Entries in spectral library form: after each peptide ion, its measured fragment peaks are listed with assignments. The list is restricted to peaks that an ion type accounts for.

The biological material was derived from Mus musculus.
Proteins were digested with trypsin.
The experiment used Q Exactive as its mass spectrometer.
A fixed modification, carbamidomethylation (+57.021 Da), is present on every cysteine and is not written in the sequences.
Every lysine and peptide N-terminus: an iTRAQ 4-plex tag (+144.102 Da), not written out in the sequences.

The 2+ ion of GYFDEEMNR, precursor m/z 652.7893
(175.119,999) <y1>
(678.287,977) <y5>
(627.290,783) <b4>
(202.130,578) <b1>
(940.383,510) <y7>
(145.108,491) <tag ion>
(365.194,393) <b2>
(1103.445,388) <y8>
(793.314,373) <y6>
(337.198,364) <a2>
(885.373,353) <b6>
(420.203,345) <y3>
(174.135,309) <a1>
(272.135,303) <y2-NH3>
(549.245,301) <y4>
(756.332,291) <b5>
(484.268,282) <a3>
(512.263,250) <b3>
(136.076,225) <imm Y>
(158.092,224) <y1-NH3>
(120.081,218) <imm F>
(403.175,123) <y3-NH3>
(102.055,114) <imm E>
(660.278,109) <y5-H2O>
(374.118,91) <int(DEE)>
(104.053,91) <imm M>
(857.381,83) <a6>
(259.092,81) <int(EE)>
(392.145,80) <int(FDE)>
(661.262,79) <y5-NH3>
Confidence: 0.99